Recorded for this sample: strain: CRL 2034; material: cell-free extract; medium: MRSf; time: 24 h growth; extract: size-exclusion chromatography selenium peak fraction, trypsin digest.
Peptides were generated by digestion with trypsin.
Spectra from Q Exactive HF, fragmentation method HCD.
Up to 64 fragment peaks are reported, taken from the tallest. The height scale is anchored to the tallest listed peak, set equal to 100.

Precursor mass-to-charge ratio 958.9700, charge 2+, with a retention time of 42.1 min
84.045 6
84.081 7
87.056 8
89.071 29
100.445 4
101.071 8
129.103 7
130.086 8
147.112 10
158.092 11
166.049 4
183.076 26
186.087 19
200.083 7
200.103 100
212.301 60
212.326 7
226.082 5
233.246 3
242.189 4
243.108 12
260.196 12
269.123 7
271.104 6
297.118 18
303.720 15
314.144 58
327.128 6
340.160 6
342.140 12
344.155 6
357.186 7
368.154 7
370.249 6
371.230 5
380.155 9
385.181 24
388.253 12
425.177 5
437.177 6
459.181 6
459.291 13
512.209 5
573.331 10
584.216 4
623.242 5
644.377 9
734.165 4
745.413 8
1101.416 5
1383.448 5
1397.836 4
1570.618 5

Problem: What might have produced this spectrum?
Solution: AQNAGTDALNTDTANAQLK
ID confidence: near certain

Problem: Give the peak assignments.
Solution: imm. Q-NH3 at 84.045 | imm. K-NH3 at 84.081 | imm. N at 87.056 | imm. Q at 101.071 | y1-H2O at 129.103 | y1-NH3 at 130.086 | y1 at 147.112 | internal NA-CO at 158.092 | b2-NH3 at 183.076 | internal NA at 186.087 | b2 at 200.103 | internal QN at 243.108 | y2 at 260.196 | b3-NH3 at 297.118 | b3 at 314.144 | internal NAGT at 344.155 | a4 at 357.186 | b4-NH3 at 368.154 | y3-NH3 at 371.230 | b4 at 385.181 | y3 at 388.253 | b5-NH3 at 425.177 | y4 at 459.291 | y5 at 573.331 | y6 at 644.377 | y7 at 745.413

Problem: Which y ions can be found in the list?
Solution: y1, y2, y3, y4, y5, y6 and y7.

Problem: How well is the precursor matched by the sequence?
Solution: m/z calculated: 958.9691. Resulting error: +1.0 ppm.